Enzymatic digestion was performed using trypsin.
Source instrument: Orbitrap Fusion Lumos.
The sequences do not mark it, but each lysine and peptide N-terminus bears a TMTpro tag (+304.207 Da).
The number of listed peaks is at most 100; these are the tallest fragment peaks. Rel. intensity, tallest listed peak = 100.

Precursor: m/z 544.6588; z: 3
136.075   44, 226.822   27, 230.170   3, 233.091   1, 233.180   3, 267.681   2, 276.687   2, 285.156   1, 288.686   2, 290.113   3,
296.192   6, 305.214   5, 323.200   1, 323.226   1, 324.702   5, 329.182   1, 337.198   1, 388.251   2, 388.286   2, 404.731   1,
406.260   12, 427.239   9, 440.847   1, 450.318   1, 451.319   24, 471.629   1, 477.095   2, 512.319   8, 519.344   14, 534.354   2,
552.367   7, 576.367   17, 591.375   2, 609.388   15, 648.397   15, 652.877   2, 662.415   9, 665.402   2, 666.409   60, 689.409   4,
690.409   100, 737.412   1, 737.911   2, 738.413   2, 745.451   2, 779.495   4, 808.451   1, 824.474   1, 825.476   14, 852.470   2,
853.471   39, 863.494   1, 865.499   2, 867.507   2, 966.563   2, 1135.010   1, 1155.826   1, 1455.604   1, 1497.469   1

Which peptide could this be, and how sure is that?
TLGNYLGGTK
Assignment confidence: confident

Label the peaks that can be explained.
690.409 b4; 666.409 y4; 136.075 immonium Y; 853.471 b5; 451.319 y1; 576.367 b3; 648.397 y4-H2O; 609.388 y3; 519.344 b2; 825.476 a5; 406.260 b1; 662.415 a4; 552.367 y2; 296.192 y3-H2O^2+; 324.702 y4-H2O^2+; 305.214 tag ion; 779.495 y5; 591.375 y3-H2O; 276.687 y2^2+; 534.354 y2-H2O; 966.563 b6; 267.681 y2-H2O^2+; 329.182 LGGT internal; 285.156 LGN internal

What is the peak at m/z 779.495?
For m/z 779.495, the assignment is y5: the last 5 residues (LGGTK), charge 1+.

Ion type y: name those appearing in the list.
y1, y2, y3, y4 and y5.